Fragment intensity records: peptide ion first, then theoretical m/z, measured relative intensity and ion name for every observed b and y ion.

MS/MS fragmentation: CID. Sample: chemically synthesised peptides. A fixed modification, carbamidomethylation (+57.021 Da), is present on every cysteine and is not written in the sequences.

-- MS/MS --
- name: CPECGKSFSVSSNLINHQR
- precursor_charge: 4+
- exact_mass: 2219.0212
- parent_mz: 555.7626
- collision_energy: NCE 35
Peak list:
  m/z = 175.119 | height = 6 | label = y1
  m/z = 185.431 | height = 1 | label = y4 3+
  m/z = 220.622 | height = 1 | label = y3 2+
  m/z = 223.126 | height = 1 | label = y5 3+
  m/z = 258.091 | height = 3 | label = b2
  m/z = 260.821 | height = 5 | label = y6 3+
  m/z = 277.643 | height = 4 | label = y4 2+
  m/z = 303.178 | height = 9 | label = y2
  m/z = 327.846 | height = 2 | label = y8 3+
  m/z = 334.185 | height = 9 | label = y5 2+
  m/z = 356.856 | height = 3 | label = y9 3+
  m/z = 387.133 | height = 14 | label = b3
  m/z = 389.879 | height = 7 | label = y10 3+
  m/z = 390.727 | height = 6 | label = y6 2+
  m/z = 410.160 | height = 6 | label = b7 2+
  m/z = 418.890 | height = 7 | label = y11 3+
  m/z = 440.236 | height = 10 | label = y3
  m/z = 447.749 | height = 8 | label = y7 2+
  m/z = 467.913 | height = 5 | label = y12 3+
  m/z = 483.694 | height = 12 | label = b8 2+
  m/z = 491.265 | height = 26 | label = y8 2+
  m/z = 496.923 | height = 10 | label = y13 3+
  m/z = 534.781 | height = 41 | label = y9 2+
  m/z = 539.622 | height = 19 | label = y14 3+
  m/z = 547.164 | height = 100 | label = b4
  m/z = 576.744 | height = 3 | label = b10 2+
  m/z = 584.315 | height = 22 | label = y10 2+
  m/z = 604.185 | height = 5 | label = b5
  m/z = 611.972 | height = 16 | label = y16 3+
  m/z = 620.260 | height = 7 | label = b11 2+
  m/z = 627.831 | height = 65 | label = y11 2+
  m/z = 654.987 | height = 16 | label = y17 3+
  m/z = 667.363 | height = 21 | label = y5
  m/z = 687.337 | height = 32 | label = y18 3+
  m/z = 701.365 | height = 20 | label = y12 2+
  m/z = 720.798 | height = 26 | label = b13 2+
  m/z = 732.280 | height = 12 | label = b6
  m/z = 744.881 | height = 26 | label = y13 2+
  m/z = 777.340 | height = 21 | label = b14 2+
  m/z = 780.448 | height = 5 | label = y6
  m/z = 808.929 | height = 1 | label = y14 2+
  m/z = 819.312 | height = 2 | label = b7
  m/z = 837.440 | height = 4 | label = y15 2+
  m/z = 890.903 | height = 2 | label = b16 2+
  m/z = 894.490 | height = 1 | label = y7
  m/z = 917.455 | height = 1 | label = y16 2+
  m/z = 966.381 | height = 1 | label = b8
  m/z = 981.522 | height = 1 | label = y8
  m/z = 981.976 | height = 1 | label = y17 2+
  m/z = 1053.413 | height = 1 | label = b9
  m/z = 1068.554 | height = 1 | label = y9
  m/z = 1152.481 | height = 1 | label = b10

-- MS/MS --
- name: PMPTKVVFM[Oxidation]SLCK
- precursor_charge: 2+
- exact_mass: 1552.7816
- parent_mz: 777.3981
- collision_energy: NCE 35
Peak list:
  m/z = 229.101 | height = 1 | label = b2
  m/z = 307.143 | height = 3 | label = y2
  m/z = 326.153 | height = 1 | label = b3
  m/z = 377.220 | height = 1 | label = b7 2+
  m/z = 401.185 | height = 1 | label = y6 2+
  m/z = 420.228 | height = 1 | label = y3
  m/z = 427.201 | height = 2 | label = b4
  m/z = 500.254 | height = 1 | label = y8 2+
  m/z = 507.260 | height = 4 | label = y4
  m/z = 524.272 | height = 2 | label = b9 2+
  m/z = 555.296 | height = 6 | label = b5
  m/z = 564.301 | height = 4 | label = y9 2+
  m/z = 624.330 | height = 3 | label = b11 2+
  m/z = 654.295 | height = 14 | label = y5
  m/z = 654.364 | height = 14 | label = b6
  m/z = 663.351 | height = 100 | label = y11 2+
  m/z = 704.345 | height = 4 | label = b12 2+
  m/z = 728.872 | height = 7 | label = y12 2+
  m/z = 753.433 | height = 8 | label = b7
  m/z = 801.363 | height = 11 | label = y6
  m/z = 900.432 | height = 16 | label = y7
  m/z = 900.501 | height = 16 | label = b8
  m/z = 999.500 | height = 14 | label = y8
  m/z = 1047.537 | height = 3 | label = b9
  m/z = 1127.595 | height = 3 | label = y9
  m/z = 1134.569 | height = 1 | label = b10
  m/z = 1228.643 | height = 1 | label = y10
  m/z = 1247.653 | height = 3 | label = b11
  m/z = 1325.696 | height = 12 | label = y11
  m/z = 1407.683 | height = 2 | label = b12
  m/z = 1456.736 | height = 1 | label = y12

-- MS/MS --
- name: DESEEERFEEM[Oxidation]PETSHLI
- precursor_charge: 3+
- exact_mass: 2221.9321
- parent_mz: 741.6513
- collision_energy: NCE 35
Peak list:
  m/z = 235.142 | height = 1 | label = y4 2+
  m/z = 245.077 | height = 9 | label = b2
  m/z = 245.186 | height = 9 | label = y2
  m/z = 332.109 | height = 5 | label = b3
  m/z = 350.187 | height = 2 | label = y6 2+
  m/z = 382.245 | height = 4 | label = y3
  m/z = 398.714 | height = 23 | label = y7 2+
  m/z = 438.173 | height = 3 | label = b7 2+
  m/z = 461.151 | height = 2 | label = b4
  m/z = 469.277 | height = 7 | label = y4
  m/z = 472.231 | height = 12 | label = y8 2+
  m/z = 536.753 | height = 7 | label = y9 2+
  m/z = 570.325 | height = 13 | label = y5
  m/z = 576.228 | height = 9 | label = b9 2+
  m/z = 590.194 | height = 8 | label = b5
  m/z = 601.274 | height = 11 | label = y10 2+
  m/z = 640.749 | height = 31 | label = b10 2+
  m/z = 674.808 | height = 33 | label = y11 2+
  m/z = 699.367 | height = 8 | label = y6
  m/z = 714.267 | height = 100 | label = b11 2+
  m/z = 719.237 | height = 28 | label = b6
  m/z = 752.859 | height = 8 | label = y12 2+
  m/z = 796.420 | height = 91 | label = y7
  m/z = 817.380 | height = 20 | label = y13 2+
  m/z = 875.338 | height = 11 | label = b7
  m/z = 877.839 | height = 10 | label = b14 2+
  m/z = 881.901 | height = 18 | label = y14 2+
  m/z = 921.355 | height = 4 | label = b15 2+
  m/z = 943.455 | height = 17 | label = y8
  m/z = 946.423 | height = 22 | label = y15 2+
  m/z = 989.884 | height = 60 | label = b16 2+
  m/z = 989.939 | height = 60 | label = y16 2+
  m/z = 1022.406 | height = 8 | label = b8
  m/z = 1054.460 | height = 2 | label = y17 2+
  m/z = 1072.498 | height = 7 | label = y9
  m/z = 1151.449 | height = 15 | label = b9
  m/z = 1201.541 | height = 2 | label = y10
  m/z = 1280.491 | height = 7 | label = b10
  m/z = 1348.609 | height = 1 | label = y11
  m/z = 1427.527 | height = 10 | label = b11

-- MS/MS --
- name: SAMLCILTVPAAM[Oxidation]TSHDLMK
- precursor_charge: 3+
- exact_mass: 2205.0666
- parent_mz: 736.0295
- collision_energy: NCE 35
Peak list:
  m/z = 278.153 | height = 1 | label = y2
  m/z = 290.117 | height = 5 | label = b3
  m/z = 391.237 | height = 1 | label = y3
  m/z = 403.201 | height = 5 | label = b4
  m/z = 416.205 | height = 1 | label = y7 2+
  m/z = 489.723 | height = 1 | label = y8 2+
  m/z = 506.264 | height = 1 | label = y4
  m/z = 525.241 | height = 1 | label = y9 2+
  m/z = 563.232 | height = 5 | label = b5
  m/z = 609.286 | height = 9 | label = y11 2+
  m/z = 643.323 | height = 1 | label = y5
  m/z = 658.820 | height = 14 | label = y12 2+
  m/z = 676.316 | height = 8 | label = b6
  m/z = 709.344 | height = 40 | label = y13 2+
  m/z = 730.355 | height = 1 | label = y6
  m/z = 765.886 | height = 49 | label = y14 2+
  m/z = 789.400 | height = 5 | label = b7
  m/z = 822.428 | height = 41 | label = y15 2+
  m/z = 831.403 | height = 1 | label = y7
  m/z = 850.912 | height = 1 | label = b16 2+
  m/z = 890.447 | height = 4 | label = b8
  m/z = 902.444 | height = 100 | label = y16 2+
  m/z = 908.426 | height = 1 | label = b17 2+
  m/z = 958.986 | height = 50 | label = y17 2+
  m/z = 964.968 | height = 5 | label = b18 2+
  m/z = 978.438 | height = 1 | label = y8
  m/z = 989.516 | height = 4 | label = b9
  m/z = 1024.506 | height = 16 | label = y18 2+
  m/z = 1030.488 | height = 1 | label = b19 2+
  m/z = 1049.475 | height = 1 | label = y9
  m/z = 1060.025 | height = 2 | label = y19 2+
  m/z = 1086.569 | height = 1 | label = b10
  m/z = 1120.513 | height = 1 | label = y10
  m/z = 1157.606 | height = 1 | label = b11
  m/z = 1217.565 | height = 3 | label = y11
  m/z = 1228.643 | height = 4 | label = b12
  m/z = 1316.634 | height = 1 | label = y12

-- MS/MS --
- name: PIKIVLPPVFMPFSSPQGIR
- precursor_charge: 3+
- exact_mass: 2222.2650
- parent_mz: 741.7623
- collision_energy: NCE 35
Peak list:
  m/z = 211.144 | height = 1 | label = b2
  m/z = 237.145 | height = 1 | label = y4 2+
  m/z = 276.199 | height = 1 | label = b5 2+
  m/z = 285.672 | height = 1 | label = y5 2+
  m/z = 288.203 | height = 1 | label = y2
  m/z = 329.188 | height = 1 | label = y6 2+
  m/z = 339.239 | height = 1 | label = b3
  m/z = 345.224 | height = 1 | label = y3
  m/z = 372.704 | height = 1 | label = y7 2+
  m/z = 381.268 | height = 1 | label = b7 2+
  m/z = 429.794 | height = 3 | label = b8 2+
  m/z = 452.323 | height = 1 | label = b4
  m/z = 473.283 | height = 1 | label = y4
  m/z = 479.328 | height = 7 | label = b9 2+
  m/z = 494.764 | height = 50 | label = y9 2+
  m/z = 551.392 | height = 6 | label = b5
  m/z = 552.863 | height = 21 | label = b10 2+
  m/z = 560.284 | height = 20 | label = y10 2+
  m/z = 570.336 | height = 18 | label = y5
  m/z = 618.383 | height = 51 | label = b11 2+
  m/z = 633.819 | height = 3 | label = y11 2+
  m/z = 657.368 | height = 15 | label = y6
  m/z = 664.476 | height = 37 | label = b6
  m/z = 666.909 | height = 6 | label = b12 2+
  m/z = 683.353 | height = 3 | label = y12 2+
  m/z = 731.879 | height = 2 | label = y13 2+
  m/z = 744.400 | height = 1 | label = y7
  m/z = 761.528 | height = 3 | label = b7
  m/z = 780.406 | height = 44 | label = y14 2+
  m/z = 783.959 | height = 7 | label = b14 2+
  m/z = 827.475 | height = 7 | label = b15 2+
  m/z = 836.948 | height = 3 | label = y15 2+
  m/z = 858.581 | height = 1 | label = b8
  m/z = 886.482 | height = 1 | label = y16 2+
  m/z = 891.468 | height = 10 | label = y8
  m/z = 940.031 | height = 2 | label = b17 2+
  m/z = 943.024 | height = 4 | label = y17 2+
  m/z = 957.650 | height = 11 | label = b9
  m/z = 968.542 | height = 1 | label = b18 2+
  m/z = 988.521 | height = 100 | label = y9
  m/z = 1007.071 | height = 2 | label = y18 2+
  m/z = 1025.084 | height = 3 | label = b19 2+
  m/z = 1063.613 | height = 1 | label = y19 2+
  m/z = 1104.718 | height = 11 | label = b10
  m/z = 1119.562 | height = 6 | label = y10
  m/z = 1235.758 | height = 23 | label = b11
  m/z = 1266.630 | height = 4 | label = y11
  m/z = 1332.811 | height = 1 | label = b12
  m/z = 1365.698 | height = 1 | label = y12
  m/z = 1462.751 | height = 1 | label = y13
  m/z = 1479.880 | height = 1 | label = b13
  m/z = 1559.804 | height = 1 | label = y14
  m/z = 1653.944 | height = 1 | label = b15
  m/z = 1750.996 | height = 1 | label = b16

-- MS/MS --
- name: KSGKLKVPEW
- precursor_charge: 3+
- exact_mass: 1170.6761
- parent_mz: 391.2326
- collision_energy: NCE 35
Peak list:
  m/z = 201.129 | height = 1 | label = b4 2+
  m/z = 205.097 | height = 23 | label = y1
  m/z = 216.134 | height = 1 | label = b2
  m/z = 257.671 | height = 1 | label = b5 2+
  m/z = 273.156 | height = 1 | label = b3
  m/z = 321.719 | height = 1 | label = b6 2+
  m/z = 329.682 | height = 1 | label = y5 2+
  m/z = 334.140 | height = 1 | label = y2
  m/z = 371.253 | height = 4 | label = b7 2+
  m/z = 386.224 | height = 1 | label = y6 2+
  m/z = 401.251 | height = 1 | label = b4
  m/z = 431.193 | height = 3 | label = y3
  m/z = 450.271 | height = 1 | label = y7 2+
  m/z = 478.782 | height = 1 | label = y8 2+
  m/z = 484.300 | height = 100 | label = b9 2+
  m/z = 514.335 | height = 1 | label = b5
  m/z = 522.298 | height = 11 | label = y9 2+
  m/z = 530.261 | height = 1 | label = y4
  m/z = 642.430 | height = 1 | label = b6
  m/z = 658.356 | height = 1 | label = y5
  m/z = 741.498 | height = 1 | label = b7
  m/z = 771.440 | height = 1 | label = y6

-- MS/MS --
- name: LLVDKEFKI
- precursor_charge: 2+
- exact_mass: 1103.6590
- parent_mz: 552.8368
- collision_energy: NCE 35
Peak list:
  m/z = 227.175 | height = 27 | label = b2
  m/z = 260.197 | height = 4 | label = y2
  m/z = 285.186 | height = 4 | label = b5 2+
  m/z = 326.244 | height = 7 | label = b3
  m/z = 349.708 | height = 1 | label = b6 2+
  m/z = 390.219 | height = 2 | label = y6 2+
  m/z = 407.265 | height = 16 | label = y3
  m/z = 423.242 | height = 6 | label = b7 2+
  m/z = 439.753 | height = 57 | label = y7 2+
  m/z = 441.271 | height = 8 | label = b4
  m/z = 487.289 | height = 44 | label = b8 2+
  m/z = 496.295 | height = 100 | label = y8 2+
  m/z = 536.308 | height = 19 | label = y4
  m/z = 569.366 | height = 3 | label = b5
  m/z = 664.403 | height = 14 | label = y5
  m/z = 698.408 | height = 19 | label = b6
  m/z = 779.430 | height = 25 | label = y6
  m/z = 845.477 | height = 12 | label = b7
  m/z = 878.498 | height = 56 | label = y7
  m/z = 973.572 | height = 10 | label = b8
  m/z = 991.582 | height = 5 | label = y8

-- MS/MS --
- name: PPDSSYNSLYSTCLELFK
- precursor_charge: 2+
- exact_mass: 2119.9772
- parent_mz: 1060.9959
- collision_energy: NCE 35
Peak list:
  m/z = 294.181 | height = 1 | label = y2
  m/z = 310.140 | height = 6 | label = b3
  m/z = 397.172 | height = 13 | label = b4
  m/z = 407.265 | height = 18 | label = y3
  m/z = 484.204 | height = 12 | label = b5
  m/z = 536.308 | height = 20 | label = y4
  m/z = 580.786 | height = 2 | label = y9 2+
  m/z = 637.328 | height = 3 | label = y10 2+
  m/z = 647.267 | height = 12 | label = b6
  m/z = 649.392 | height = 17 | label = y5
  m/z = 680.844 | height = 4 | label = y11 2+
  m/z = 761.310 | height = 32 | label = b7
  m/z = 809.423 | height = 24 | label = y6
  m/z = 819.398 | height = 3 | label = y13 2+
  m/z = 848.342 | height = 22 | label = b8
  m/z = 862.914 | height = 5 | label = y14 2+
  m/z = 906.430 | height = 8 | label = y15 2+
  m/z = 910.470 | height = 38 | label = y7
  m/z = 961.426 | height = 49 | label = b9
  m/z = 963.943 | height = 10 | label = y16 2+
  m/z = 997.502 | height = 100 | label = y8
  m/z = 1012.469 | height = 47 | label = y17 2+
  m/z = 1124.490 | height = 70 | label = b10
  m/z = 1160.566 | height = 81 | label = y9
  m/z = 1211.521 | height = 17 | label = b11
  m/z = 1273.650 | height = 35 | label = y10
  m/z = 1312.569 | height = 17 | label = b12
  m/z = 1360.682 | height = 57 | label = y11
  m/z = 1472.600 | height = 12 | label = b13
  m/z = 1474.725 | height = 32 | label = y12
  m/z = 1585.684 | height = 9 | label = b14
  m/z = 1637.788 | height = 29 | label = y13
  m/z = 1714.726 | height = 33 | label = b15
  m/z = 1724.820 | height = 14 | label = y14
  m/z = 1811.852 | height = 20 | label = y15
  m/z = 1827.811 | height = 16 | label = b16
  m/z = 1926.879 | height = 6 | label = y16
  m/z = 1974.879 | height = 9 | label = b17

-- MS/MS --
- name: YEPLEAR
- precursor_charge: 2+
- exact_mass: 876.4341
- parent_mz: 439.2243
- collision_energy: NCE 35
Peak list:
  m/z = 175.119 | height = 1 | label = y1
  m/z = 244.645 | height = 1 | label = y4 2+
  m/z = 246.156 | height = 2 | label = y2
  m/z = 293.113 | height = 92 | label = b2
  m/z = 293.171 | height = 92 | label = y5 2+
  m/z = 357.693 | height = 1 | label = y6 2+
  m/z = 375.199 | height = 2 | label = y3
  m/z = 390.166 | height = 1 | label = b3
  m/z = 488.283 | height = 1 | label = y4
  m/z = 503.250 | height = 1 | label = b4
  m/z = 585.336 | height = 100 | label = y5
  m/z = 632.293 | height = 1 | label = b5
  m/z = 703.330 | height = 1 | label = b6
  m/z = 714.378 | height = 1 | label = y6

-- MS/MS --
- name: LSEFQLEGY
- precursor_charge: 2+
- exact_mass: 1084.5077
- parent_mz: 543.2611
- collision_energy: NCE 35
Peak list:
  m/z = 182.081 | height = 32 | label = y1
  m/z = 201.123 | height = 3 | label = b2
  m/z = 239.103 | height = 41 | label = y2
  m/z = 330.166 | height = 12 | label = b3
  m/z = 368.145 | height = 27 | label = y3
  m/z = 477.234 | height = 24 | label = b4
  m/z = 481.229 | height = 96 | label = y4
  m/z = 605.293 | height = 100 | label = b5
  m/z = 609.288 | height = 31 | label = y5
  m/z = 718.377 | height = 49 | label = b6
  m/z = 756.356 | height = 9 | label = y6
  m/z = 847.420 | height = 70 | label = b7
  m/z = 885.399 | height = 8 | label = y7
  m/z = 904.441 | height = 32 | label = b8
  m/z = 972.431 | height = 1 | label = y8

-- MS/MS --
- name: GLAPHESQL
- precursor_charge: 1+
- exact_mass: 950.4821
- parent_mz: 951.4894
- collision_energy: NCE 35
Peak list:
  m/z = 347.193 | height = 1 | label = y3
  m/z = 476.235 | height = 6 | label = y4
  m/z = 476.262 | height = 6 | label = b5
  m/z = 605.304 | height = 26 | label = b6
  m/z = 613.294 | height = 13 | label = y5
  m/z = 692.336 | height = 26 | label = b7
  m/z = 710.347 | height = 100 | label = y6
  m/z = 781.384 | height = 21 | label = y7
  m/z = 820.395 | height = 35 | label = b8
  m/z = 894.468 | height = 1 | label = y8

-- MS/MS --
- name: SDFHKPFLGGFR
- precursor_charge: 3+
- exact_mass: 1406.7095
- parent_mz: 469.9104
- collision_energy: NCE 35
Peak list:
  m/z = 175.119 | height = 6 | label = y1
  m/z = 190.108 | height = 1 | label = y3 2+
  m/z = 203.066 | height = 10 | label = b2
  m/z = 218.619 | height = 1 | label = y4 2+
  m/z = 244.100 | height = 1 | label = b4 2+
  m/z = 275.161 | height = 4 | label = y5 2+
  m/z = 308.148 | height = 1 | label = b5 2+
  m/z = 322.187 | height = 3 | label = y2
  m/z = 348.695 | height = 1 | label = y6 2+
  m/z = 350.135 | height = 3 | label = b3
  m/z = 356.674 | height = 1 | label = b6 2+
  m/z = 379.209 | height = 11 | label = y3
  m/z = 397.221 | height = 25 | label = y7 2+
  m/z = 430.208 | height = 23 | label = b7 2+
  m/z = 436.230 | height = 100 | label = y4
  m/z = 461.269 | height = 43 | label = y8 2+
  m/z = 486.751 | height = 56 | label = b8 2+
  m/z = 487.194 | height = 56 | label = b4
  m/z = 515.261 | height = 7 | label = b9 2+
  m/z = 529.798 | height = 70 | label = y9 2+
  m/z = 543.772 | height = 1 | label = b10 2+
  m/z = 549.314 | height = 33 | label = y5
  m/z = 603.333 | height = 66 | label = y10 2+
  m/z = 615.289 | height = 8 | label = b5
  m/z = 617.306 | height = 3 | label = b11 2+
  m/z = 660.846 | height = 5 | label = y11 2+
  m/z = 696.383 | height = 6 | label = y6
  m/z = 712.341 | height = 1 | label = b6
  m/z = 793.436 | height = 27 | label = y7
  m/z = 859.410 | height = 3 | label = b7
  m/z = 921.531 | height = 5 | label = y8
  m/z = 972.494 | height = 1 | label = b8